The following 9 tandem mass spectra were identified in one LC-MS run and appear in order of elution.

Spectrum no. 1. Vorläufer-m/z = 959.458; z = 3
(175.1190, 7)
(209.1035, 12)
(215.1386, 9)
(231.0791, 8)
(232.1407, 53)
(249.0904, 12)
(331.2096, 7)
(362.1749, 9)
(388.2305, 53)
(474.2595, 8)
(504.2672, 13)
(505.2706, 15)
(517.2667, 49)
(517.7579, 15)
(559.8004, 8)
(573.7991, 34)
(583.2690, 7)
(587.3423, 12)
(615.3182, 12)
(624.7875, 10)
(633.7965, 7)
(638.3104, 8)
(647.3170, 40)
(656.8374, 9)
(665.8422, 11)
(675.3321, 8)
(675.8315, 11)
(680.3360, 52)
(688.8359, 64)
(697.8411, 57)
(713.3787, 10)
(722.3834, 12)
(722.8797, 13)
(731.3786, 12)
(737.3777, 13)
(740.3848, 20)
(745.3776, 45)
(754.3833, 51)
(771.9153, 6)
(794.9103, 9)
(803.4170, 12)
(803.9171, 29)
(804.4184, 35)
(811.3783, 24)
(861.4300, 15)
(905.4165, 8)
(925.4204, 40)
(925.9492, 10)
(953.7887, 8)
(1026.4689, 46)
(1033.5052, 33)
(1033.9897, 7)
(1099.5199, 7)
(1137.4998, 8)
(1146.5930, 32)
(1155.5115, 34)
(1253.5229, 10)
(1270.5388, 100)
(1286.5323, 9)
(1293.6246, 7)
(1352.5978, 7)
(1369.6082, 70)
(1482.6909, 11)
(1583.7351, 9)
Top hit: KHAHLTDTEIM[+15.9949]TLVDETNMYEGVGR, probability 0.99
Assigned peaks:
- 1270.5388: y11
- 1369.6082: y12
- 688.8359: b12-18^2
- 697.8411: b12^2
- 388.2305: y4
- 232.1407: y2
- 680.3360: y6
- 754.3833: b13^2
- 1026.4689: y9
- 745.3776: b13-18^2
- 647.3170: b11^2
- 925.4204: y8
- 804.4184: b14^2 iso1
- 573.7991: b10^2
- 1155.5115: y10
- 1033.5052: b9
- 1146.5930: b10
- 803.9171: b14^2
- 811.3783: y7
- 861.4300: b15^2
- 803.4170: b7
- 587.3423: b5
- 209.1035: internal HA
- 249.0904: internal M[+15.9949]T
- 1482.6909: y13
- 1253.5229: y11-17
- 925.9492: b16^2
- 215.1386: internal LT
- 794.9103: b14-18^2
- 1583.7351: y14
- 362.1749: internal IM[+15.9949]T
- 474.2595: b4
- 231.0791: internal M[+15.9949]T-18
- 1137.4998: y10-18
- 953.7887: p-17^3
- 638.3104: b11-18^2
- 1293.6246: b11
- 175.1190: y1
- 331.2096: y3

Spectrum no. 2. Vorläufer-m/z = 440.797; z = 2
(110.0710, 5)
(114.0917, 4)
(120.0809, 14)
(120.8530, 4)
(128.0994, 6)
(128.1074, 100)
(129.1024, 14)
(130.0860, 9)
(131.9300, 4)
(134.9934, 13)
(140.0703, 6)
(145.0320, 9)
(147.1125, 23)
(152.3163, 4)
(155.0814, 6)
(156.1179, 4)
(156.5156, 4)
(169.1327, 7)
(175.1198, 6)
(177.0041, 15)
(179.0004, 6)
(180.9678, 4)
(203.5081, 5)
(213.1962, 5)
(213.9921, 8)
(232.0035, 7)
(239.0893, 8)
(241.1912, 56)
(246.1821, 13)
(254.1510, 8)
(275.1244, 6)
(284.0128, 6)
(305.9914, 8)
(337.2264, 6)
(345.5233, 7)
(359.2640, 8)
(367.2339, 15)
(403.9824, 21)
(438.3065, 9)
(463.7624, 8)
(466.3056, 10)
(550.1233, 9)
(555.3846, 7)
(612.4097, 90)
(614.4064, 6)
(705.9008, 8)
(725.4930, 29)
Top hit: [+42.0106]-LLGPVLVK, probability 0.99
Assigned peaks:
- 128.1074: a1
- 612.4097: y6
- 241.1912: a2
- 725.4930: y7
- 147.1125: y1
- 367.2339: internal LGPV
- 129.1024: y1-18
- 246.1821: y2
- 130.0860: y1-17
- 359.2640: y3
- 254.1510: internal GPV
- 555.3846: y5
- 155.0814: internal GP

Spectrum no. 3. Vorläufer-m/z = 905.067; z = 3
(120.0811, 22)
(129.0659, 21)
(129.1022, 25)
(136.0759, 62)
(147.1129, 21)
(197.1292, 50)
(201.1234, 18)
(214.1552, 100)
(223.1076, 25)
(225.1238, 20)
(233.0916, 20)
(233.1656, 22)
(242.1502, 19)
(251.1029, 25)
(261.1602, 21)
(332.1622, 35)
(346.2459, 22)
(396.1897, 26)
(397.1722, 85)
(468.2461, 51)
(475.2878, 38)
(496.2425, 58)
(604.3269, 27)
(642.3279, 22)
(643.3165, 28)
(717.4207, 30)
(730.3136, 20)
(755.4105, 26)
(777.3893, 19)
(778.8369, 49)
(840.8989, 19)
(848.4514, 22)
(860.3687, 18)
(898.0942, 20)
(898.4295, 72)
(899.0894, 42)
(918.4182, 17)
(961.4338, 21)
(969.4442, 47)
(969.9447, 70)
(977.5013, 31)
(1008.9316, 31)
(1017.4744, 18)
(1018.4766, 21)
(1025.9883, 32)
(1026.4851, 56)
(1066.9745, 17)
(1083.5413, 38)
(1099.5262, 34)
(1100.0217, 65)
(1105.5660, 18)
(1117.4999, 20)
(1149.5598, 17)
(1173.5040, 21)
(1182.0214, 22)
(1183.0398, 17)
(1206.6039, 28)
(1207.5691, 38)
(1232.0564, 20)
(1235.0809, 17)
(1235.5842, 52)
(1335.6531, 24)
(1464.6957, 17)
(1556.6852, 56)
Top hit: YSVETVQWYPHDTGMFTSSSFDK picked at isotope +1, probability 0.90
Assigned peaks:
- 136.0759: imm Y
- 496.2425: y4
- 1235.5842: b10-18
- 778.8369: y14^2
- 332.1622: b3-18
- 1008.9316: y17-17^2
- 223.1076: a2
- 129.1022: y1-18
- 251.1029: b2
- 120.0811: imm F
- 1182.0214: y20^2
- 147.1129: y1
- 1173.5040: y20-17^2
- 730.3136: y13^2
- 233.0916: b2-18
- 1117.4999: y19^2
- 860.3687: y15^2
- 1066.9745: y18^2
- 918.4182: y8

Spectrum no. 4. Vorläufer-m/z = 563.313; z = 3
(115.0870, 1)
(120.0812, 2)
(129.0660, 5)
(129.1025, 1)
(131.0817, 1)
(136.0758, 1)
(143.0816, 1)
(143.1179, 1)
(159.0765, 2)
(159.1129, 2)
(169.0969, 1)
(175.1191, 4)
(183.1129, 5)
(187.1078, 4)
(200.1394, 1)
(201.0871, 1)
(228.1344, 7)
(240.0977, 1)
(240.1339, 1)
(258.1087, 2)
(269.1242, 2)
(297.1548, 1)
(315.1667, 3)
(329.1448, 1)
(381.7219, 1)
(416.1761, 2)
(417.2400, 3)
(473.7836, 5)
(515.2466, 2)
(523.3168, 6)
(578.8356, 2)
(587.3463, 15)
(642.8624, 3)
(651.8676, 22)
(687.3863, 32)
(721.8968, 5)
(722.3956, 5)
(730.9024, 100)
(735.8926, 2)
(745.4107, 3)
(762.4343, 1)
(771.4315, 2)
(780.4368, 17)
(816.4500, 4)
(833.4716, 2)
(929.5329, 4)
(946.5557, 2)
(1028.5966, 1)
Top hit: GAVSAEQVIAGFNRLR, probability 0.99
Assigned peaks:
- 730.9024: y13^2
- 687.3863: y12^2
- 651.8676: y11^2
- 780.4368: y14^2
- 587.3463: y10^2
- 228.1344: b3
- 523.3168: y9^2
- 722.3956: y13-17^2
- 721.8968: y13-18^2
- 473.7836: y8^2
- 129.0660: b2
- 175.1191: y1
- 187.1078: internal VS
- 816.4500: y7-17
- 929.5329: y8-17
- 642.8624: y11-18^2
- 417.2400: y7^2
- 315.1667: b4
- 745.4107: y6-17
- 159.1129: internal VS-28
- 578.8356: y10-17^2
- 833.4716: y7
- 416.1761: internal SAEQ
- 258.1087: internal EQ
- 159.0765: internal SA
- 515.2466: b6
- 771.4315: y14-18^2
- 946.5557: y8
- 120.0812: imm F
- 200.1394: a3
- 131.0817: internal SA-28
- 169.0969: internal VS-18
- 201.0871: internal AE
- 1028.5966: y9-17
- 297.1548: b4-18
- 240.0977: internal EQ-18
- 329.1448: internal AEQ
- 381.7219: y6^2
- 762.4343: y6

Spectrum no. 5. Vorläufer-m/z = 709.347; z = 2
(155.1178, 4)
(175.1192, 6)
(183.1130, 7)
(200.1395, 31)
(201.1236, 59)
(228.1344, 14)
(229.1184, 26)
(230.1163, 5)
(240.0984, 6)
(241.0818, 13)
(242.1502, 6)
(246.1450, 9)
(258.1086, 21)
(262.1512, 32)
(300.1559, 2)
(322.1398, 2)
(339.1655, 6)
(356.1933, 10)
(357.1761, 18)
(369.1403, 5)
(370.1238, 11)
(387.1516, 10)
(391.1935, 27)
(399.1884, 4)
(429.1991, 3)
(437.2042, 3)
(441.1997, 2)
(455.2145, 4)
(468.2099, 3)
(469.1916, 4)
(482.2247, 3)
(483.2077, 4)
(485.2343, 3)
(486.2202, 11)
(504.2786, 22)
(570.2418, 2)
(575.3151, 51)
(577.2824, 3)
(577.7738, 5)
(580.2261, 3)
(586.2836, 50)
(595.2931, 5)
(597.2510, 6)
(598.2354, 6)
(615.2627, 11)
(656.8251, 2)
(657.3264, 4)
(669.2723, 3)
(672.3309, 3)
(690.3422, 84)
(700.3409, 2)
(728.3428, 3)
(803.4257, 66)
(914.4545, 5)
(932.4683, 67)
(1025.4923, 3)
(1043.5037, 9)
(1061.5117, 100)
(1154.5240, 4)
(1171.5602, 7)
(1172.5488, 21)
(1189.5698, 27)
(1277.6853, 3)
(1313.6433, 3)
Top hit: N[+0.9840]LQEEIDALESR, probability 0.99
Assigned peaks:
- 1061.5117: y9
- 690.3422: y6
- 932.4683: y8
- 803.4257: y7
- 201.1236: a2
- 575.3151: y5
- 586.2836: y10-18^2
- 262.1512: y2
- 1189.5698: y10
- 391.1935: y3
- 229.1184: b2
- 504.2786: y4
- 1172.5488: y10-17
- 258.1086: internal QE
- 357.1761: b3
- 486.2202: b4
- 615.2627: b5
- 387.1516: internal QEE
- 1043.5037: y9-18
- 1171.5602: y10-18
- 242.1502: internal LQ
- 175.1192: y1
- 339.1655: b3-18
- 598.2354: b5-17
- 597.2510: b5-18
- 240.0984: internal QE-18
- 914.4545: y8-18
- 595.2931: y10^2
- 369.1403: internal QEE-18
- 469.1916: b4-17
- 468.2099: b4-18
- 728.3428: b6
- 672.3309: y6-18
- 429.1991: internal EIDA
- 700.3409: p-18^2
- 300.1559: internal IDA

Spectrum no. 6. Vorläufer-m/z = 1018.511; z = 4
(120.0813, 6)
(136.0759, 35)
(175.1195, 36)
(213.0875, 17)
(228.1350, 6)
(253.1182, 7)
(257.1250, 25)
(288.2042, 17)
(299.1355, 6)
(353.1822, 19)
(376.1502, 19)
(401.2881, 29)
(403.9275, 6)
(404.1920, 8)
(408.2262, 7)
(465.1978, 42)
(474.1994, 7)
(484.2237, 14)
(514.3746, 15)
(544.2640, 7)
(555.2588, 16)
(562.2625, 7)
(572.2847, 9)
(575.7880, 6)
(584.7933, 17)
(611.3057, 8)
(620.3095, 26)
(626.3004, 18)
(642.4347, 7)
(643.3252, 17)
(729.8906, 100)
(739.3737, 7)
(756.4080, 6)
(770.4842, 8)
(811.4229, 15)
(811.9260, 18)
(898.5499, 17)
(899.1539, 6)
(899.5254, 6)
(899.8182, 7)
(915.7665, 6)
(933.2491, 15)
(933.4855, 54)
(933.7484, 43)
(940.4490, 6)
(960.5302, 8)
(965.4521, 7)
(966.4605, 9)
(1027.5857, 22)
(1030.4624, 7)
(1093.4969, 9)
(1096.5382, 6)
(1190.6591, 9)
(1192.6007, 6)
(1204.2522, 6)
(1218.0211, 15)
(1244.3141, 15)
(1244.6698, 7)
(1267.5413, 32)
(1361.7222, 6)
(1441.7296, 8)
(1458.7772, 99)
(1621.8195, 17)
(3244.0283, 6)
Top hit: QQIMAALNSQTAVQFQQYAAQQYPGNYEQQQILIR picked at isotope +1, probability 0.90
Assigned peaks:
- 729.8906: y12^2
- 1458.7772: y12
- 175.1195: y1
- 136.0759: imm Y
- 401.2881: y3
- 257.1250: b2
- 1027.5857: y8
- 353.1822: b3-17
- 626.3004: b6-17
- 811.9260: y13^2 iso1
- 898.5499: y7
- 643.3252: b6
- 288.2042: y2
- 555.2588: b5-17
- 811.4229: y13^2
- 514.3746: y4
- 484.2237: b4-17
- 572.2847: b5
- 1190.6591: y9
- 770.4842: y6
- 404.1920: internal QFQ
- 642.4347: y5
- 228.1350: internal LN
- 120.0813: imm F
- 1361.7222: y11
- 756.4080: b7
- 940.4490: b9-17

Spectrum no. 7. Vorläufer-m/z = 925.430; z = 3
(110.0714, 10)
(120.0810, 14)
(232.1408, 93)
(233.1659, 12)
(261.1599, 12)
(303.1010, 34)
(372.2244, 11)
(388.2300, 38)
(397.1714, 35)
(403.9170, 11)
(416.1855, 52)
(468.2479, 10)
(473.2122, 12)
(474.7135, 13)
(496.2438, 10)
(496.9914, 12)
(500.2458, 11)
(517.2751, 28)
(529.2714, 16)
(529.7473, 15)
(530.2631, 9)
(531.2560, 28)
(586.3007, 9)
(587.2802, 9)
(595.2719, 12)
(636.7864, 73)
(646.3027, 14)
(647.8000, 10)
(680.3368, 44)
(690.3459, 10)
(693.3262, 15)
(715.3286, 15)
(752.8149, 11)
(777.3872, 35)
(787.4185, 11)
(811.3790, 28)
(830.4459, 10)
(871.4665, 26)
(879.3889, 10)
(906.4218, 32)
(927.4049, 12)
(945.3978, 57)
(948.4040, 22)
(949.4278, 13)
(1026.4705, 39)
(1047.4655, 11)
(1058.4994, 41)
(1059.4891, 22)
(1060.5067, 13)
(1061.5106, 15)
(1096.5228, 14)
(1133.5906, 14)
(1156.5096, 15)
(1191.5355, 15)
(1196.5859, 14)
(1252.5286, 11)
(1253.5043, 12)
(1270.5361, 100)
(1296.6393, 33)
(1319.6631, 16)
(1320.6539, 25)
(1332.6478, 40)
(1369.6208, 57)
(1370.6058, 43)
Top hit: [+42.0106]-HAHLTDTEIMTLVDETNMYEGVGR, probability 0.90
Assigned peaks:
- 1270.5361: y11
- 232.1408: y2
- 1369.6208: y12
- 680.3368: y6
- 1026.4705: y9
- 388.2300: y4
- 811.3790: y7
- 517.2751: y5
- 1061.5106: b9 iso1
- 1191.5355: b10
- 1060.5067: b9
- 1253.5043: y11-17
- 500.2458: y5-17
- 1252.5286: y11-18
- 110.0714: imm H

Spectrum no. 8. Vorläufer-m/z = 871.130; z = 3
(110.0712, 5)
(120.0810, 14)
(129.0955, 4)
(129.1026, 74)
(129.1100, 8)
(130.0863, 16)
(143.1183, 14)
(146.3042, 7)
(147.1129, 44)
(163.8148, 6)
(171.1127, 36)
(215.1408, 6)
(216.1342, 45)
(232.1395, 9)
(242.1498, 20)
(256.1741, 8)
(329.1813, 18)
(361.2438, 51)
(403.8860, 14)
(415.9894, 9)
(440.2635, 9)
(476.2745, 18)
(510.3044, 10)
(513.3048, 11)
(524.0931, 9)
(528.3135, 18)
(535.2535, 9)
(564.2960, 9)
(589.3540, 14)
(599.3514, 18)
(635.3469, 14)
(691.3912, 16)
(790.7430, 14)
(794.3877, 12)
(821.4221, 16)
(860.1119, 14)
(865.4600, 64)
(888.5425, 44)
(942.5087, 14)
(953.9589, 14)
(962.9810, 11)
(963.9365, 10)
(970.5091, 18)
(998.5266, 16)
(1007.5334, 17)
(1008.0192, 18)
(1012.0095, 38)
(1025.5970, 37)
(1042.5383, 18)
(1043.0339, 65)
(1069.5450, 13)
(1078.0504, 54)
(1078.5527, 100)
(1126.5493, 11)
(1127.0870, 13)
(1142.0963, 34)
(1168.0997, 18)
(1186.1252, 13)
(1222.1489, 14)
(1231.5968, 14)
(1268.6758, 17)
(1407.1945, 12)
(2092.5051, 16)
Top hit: GLASKAAELEMELNEHSLVIDTLK, probability 0.99
Assigned peaks:
- 1078.5527: y19^2 iso1
- 129.1026: y1-18
- 865.4600: p-17^3
- 1078.0504: y19^2
- 361.2438: y3
- 216.1342: internal SK
- 147.1129: y1
- 888.5425: y8
- 1012.0095: b19^2
- 1025.5970: y9
- 171.1127: b2
- 1142.0963: y20^2
- 242.1498: b3
- 599.3514: b7
- 329.1813: b4
- 528.3135: b6
- 1042.5383: y18^2
- 970.5091: b10
- 476.2745: y4
- 1268.6758: y11
- 691.3912: y12^2
- 821.4221: y14^2
- 130.0863: y1-17
- 143.1183: a2
- 953.9589: b18-17^2
- 790.7430: y21^3
- 589.3540: y5
- 1069.5450: y19-17^2
- 513.3048: y9^2
- 510.3044: b6-18
- 215.1408: internal TL
- 110.0712: imm H

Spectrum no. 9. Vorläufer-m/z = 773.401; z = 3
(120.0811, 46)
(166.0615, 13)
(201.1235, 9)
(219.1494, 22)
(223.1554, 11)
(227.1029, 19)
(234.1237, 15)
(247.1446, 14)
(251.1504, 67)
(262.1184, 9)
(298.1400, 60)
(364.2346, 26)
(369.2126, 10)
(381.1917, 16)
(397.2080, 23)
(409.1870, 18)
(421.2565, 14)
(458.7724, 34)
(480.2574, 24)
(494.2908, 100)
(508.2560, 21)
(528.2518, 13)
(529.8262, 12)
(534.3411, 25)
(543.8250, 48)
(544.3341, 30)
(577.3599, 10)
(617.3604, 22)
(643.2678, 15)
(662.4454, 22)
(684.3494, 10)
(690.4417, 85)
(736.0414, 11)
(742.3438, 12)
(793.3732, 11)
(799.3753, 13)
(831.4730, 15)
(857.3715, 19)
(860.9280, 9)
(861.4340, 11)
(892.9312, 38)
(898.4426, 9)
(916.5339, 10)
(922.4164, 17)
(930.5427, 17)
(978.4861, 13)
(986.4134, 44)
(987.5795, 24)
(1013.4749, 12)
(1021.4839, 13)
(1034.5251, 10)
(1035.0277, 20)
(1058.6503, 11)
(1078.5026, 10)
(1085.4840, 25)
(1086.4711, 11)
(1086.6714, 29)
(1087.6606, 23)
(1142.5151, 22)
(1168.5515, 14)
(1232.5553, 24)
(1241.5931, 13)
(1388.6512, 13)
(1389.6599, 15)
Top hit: RLHLGIPEAVFVEDVDSFM[+15.9949]K, probability 0.99
Assigned peaks:
- 494.2908: b9^2
- 690.4417: b6
- 298.1400: internal PEA
- 543.8250: b10^2
- 120.0811: imm F
- 986.4134: y8
- 458.7724: b8^2
- 364.2346: internal LHL
- 1085.4840: y9
- 987.5795: b9
- 1232.5553: y10
- 397.2080: internal GIPE
- 662.4454: a6
- 617.3604: b11^2
- 857.3715: y7
- 922.4164: y8-64
- 421.2565: internal LHLG
- 1168.5515: y10-64
- 528.2518: y4
- 1021.4839: y9-64
- 742.3438: y6
- 793.3732: y7-64
- 577.3599: b5
- 916.5339: b8

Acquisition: The sample was taken from Homo sapiens. The protease used was trypsin. Fragment ions were generated by HCD.